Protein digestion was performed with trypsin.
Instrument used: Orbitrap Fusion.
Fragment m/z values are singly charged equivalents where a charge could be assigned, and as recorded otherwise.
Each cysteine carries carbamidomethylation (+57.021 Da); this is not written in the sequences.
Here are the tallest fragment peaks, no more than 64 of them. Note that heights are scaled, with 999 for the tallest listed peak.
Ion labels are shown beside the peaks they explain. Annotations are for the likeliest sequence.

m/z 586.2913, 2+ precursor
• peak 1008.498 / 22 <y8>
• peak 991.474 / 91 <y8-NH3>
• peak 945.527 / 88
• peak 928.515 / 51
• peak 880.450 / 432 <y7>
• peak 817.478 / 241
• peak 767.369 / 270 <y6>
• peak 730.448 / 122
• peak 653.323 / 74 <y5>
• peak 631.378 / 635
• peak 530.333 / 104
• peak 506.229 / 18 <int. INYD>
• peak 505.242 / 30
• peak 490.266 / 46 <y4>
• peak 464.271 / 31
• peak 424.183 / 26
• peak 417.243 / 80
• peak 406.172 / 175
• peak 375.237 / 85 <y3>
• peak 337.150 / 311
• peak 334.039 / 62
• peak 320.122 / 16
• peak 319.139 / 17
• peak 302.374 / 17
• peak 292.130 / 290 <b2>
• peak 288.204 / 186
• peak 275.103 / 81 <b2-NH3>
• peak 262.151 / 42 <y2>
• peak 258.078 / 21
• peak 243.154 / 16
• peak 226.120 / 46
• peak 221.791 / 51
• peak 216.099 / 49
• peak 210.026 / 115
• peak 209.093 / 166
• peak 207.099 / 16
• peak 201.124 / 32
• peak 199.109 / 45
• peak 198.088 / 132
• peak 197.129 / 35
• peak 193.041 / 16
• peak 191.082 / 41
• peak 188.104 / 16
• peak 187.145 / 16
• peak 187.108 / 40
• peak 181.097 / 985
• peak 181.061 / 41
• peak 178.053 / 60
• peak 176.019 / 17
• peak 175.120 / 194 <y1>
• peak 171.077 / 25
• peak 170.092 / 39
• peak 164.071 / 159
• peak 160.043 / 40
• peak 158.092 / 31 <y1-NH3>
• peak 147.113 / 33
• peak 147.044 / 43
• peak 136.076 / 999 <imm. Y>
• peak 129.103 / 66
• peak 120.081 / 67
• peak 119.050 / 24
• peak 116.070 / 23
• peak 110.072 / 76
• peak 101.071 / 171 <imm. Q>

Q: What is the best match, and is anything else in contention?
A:
  YQINYDLSR (0.99)

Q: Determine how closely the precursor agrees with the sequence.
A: From the calculated m/z, 586.2907, an error of +0.9 ppm follows.

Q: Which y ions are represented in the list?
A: y1, y2, y3, y4, y5, y6, y7 and y8.